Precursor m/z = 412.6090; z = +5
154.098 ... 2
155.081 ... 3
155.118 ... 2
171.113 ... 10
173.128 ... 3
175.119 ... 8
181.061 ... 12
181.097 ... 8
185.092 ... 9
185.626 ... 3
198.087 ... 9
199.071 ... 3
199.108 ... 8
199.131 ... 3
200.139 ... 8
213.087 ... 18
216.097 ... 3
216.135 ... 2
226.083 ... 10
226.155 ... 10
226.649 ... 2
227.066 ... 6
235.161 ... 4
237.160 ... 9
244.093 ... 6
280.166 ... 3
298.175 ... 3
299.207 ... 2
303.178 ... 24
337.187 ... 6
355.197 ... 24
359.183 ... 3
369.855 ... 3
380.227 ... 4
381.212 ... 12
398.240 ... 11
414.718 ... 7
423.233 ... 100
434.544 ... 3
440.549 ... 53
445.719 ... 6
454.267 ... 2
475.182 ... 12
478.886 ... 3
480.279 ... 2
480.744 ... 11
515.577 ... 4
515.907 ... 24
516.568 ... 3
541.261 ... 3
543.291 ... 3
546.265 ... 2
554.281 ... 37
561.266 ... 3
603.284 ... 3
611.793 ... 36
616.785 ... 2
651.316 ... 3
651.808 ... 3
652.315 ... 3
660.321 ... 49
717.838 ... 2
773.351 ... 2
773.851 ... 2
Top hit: AKPTVQDPDFDKREEQR
Certainty: very high
Next best: none in contention
Elemental formula: C87H139N27O31
Explained intensity: 76%
Bonds covered: 12 of 16
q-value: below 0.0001
Neutral mass: 2058.009 Da
Residues whose order the peaks leave open: A1-K2, P3-T4, V5-Q6
Matched peaks: int(PT-CO) (171.113); y1 (175.119); int(PT-H2O) (181.097); int(DP-CO) (185.092); int(PT) (199.108); b2 (200.139); int(DP) (213.087); int(QD-CO) (216.097); int(KP) (226.155); int(QD) (244.093); b3-NH3 (280.166); int(PTV) (298.175); y2 (303.178); y5++ (359.183); y8+++ (369.855); b4-H2O (380.227); b4-NH3 (381.212); b4 (398.240); y6-NH3++ (414.718); y6++ (423.233); y10+++ (440.549); int(DPDF) (475.182); y11+++ (478.886); b5-NH3 (480.279); y7++ (480.744); int(PTVQD) (541.261); int(KREE) (543.291); y8++ (554.281); y4 (561.266); y9-NH3++ (603.284); y9++ (611.793); y10-H2O++ (651.316); y10-NH3++ (651.808); y10-NH3++ M+1 (652.315); y10++ (660.321); y11++ (717.838); y12-NH3++ (773.351); y12-NH3++ M+1 (773.851)

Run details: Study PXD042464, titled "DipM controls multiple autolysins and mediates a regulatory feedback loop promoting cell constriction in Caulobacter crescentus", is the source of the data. The origin of the sample is Caulobacter vibrioides. The study maps protein interaction partners of the cell-division regulator DipM and its autolysin targets in Caulobacter crescentus by crosslinking co-immunoprecipitation and mass spectrometry. These runs belong to the SdpA-FLAG bait experiment, in which the FLAG-tagged lytic transglycosylase SdpA is compared with an untagged SdpA control strain. The sample: strain: NA1000 derivative; material: cells; extract: anti-FLAG co-immunoprecipitation after formaldehyde crosslinking. Protease used: trypsin. Run on Q Exactive Plus, fragmented with HCD.